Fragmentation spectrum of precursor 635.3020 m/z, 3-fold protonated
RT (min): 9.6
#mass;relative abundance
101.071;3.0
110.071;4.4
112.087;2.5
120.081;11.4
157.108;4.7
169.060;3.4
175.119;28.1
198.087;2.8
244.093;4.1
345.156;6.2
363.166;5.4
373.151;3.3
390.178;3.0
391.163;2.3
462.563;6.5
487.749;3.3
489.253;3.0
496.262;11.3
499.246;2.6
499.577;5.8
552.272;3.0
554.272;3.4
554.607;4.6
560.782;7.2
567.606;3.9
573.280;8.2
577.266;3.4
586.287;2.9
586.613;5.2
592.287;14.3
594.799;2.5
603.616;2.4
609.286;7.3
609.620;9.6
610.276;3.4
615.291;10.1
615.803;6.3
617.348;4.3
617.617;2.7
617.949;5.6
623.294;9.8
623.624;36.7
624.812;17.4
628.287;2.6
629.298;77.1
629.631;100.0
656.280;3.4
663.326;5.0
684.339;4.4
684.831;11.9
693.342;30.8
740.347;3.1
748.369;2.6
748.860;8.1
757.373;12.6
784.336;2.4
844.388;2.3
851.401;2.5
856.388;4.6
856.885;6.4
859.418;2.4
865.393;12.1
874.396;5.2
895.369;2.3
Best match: EGGFQHQEGGFRENRR (99%)
PTMs: none; Explained intensity: 74%; Precursor neutral mass: 1902.884 Da
Peak identities:
  175.12 y1
  496.26 y8^2
  560.78 y9^2
  624.81 y10^2
  693.34 y11^2
  757.37 y12^2
  554.27 y13^3
  859.42 y14^2
  573.28 y14^3
  592.29 y15^3
  244.09 b3
  391.16 b4
  656.28 b6
  784.34 b7
  865.39 b15^2
  157.11 y1-H2O
  487.75 y8-NH3^2
  552.27 y9-NH3^2
  615.80 y10-H2O^2
  684.34 y11-H2O^2
  684.83 y11-NH3^2
  748.37 y12-H2O^2
  748.86 y12-NH3^2
  169.06 b2-H2O
  373.15 b4-H2O
  895.37 b8-H2O
  856.39 b15-H2O^2
  856.89 b15-NH3^2
  363.17 a4
  628.29 a6
  629.30 precursor-H2O^3
  629.63 precursor-NH3^3
  390.18 GGFQ internal
  101.07 imm. Q
  110.07 imm. H
  112.09 imm. R-NH3
  120.08 imm. F
  554.61 y13^3 13C

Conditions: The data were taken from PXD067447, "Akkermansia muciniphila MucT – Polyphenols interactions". The sample was taken from Akkermansia muciniphila ATCC BAA-835. Experimental condition: strain: MucT (ATCC BAA-835); material: cells; medium: basal medium; treatment: vehicle control; time: 21 h. The protease here was trypsin. Acquired on Orbitrap Exploris 480 with HCD.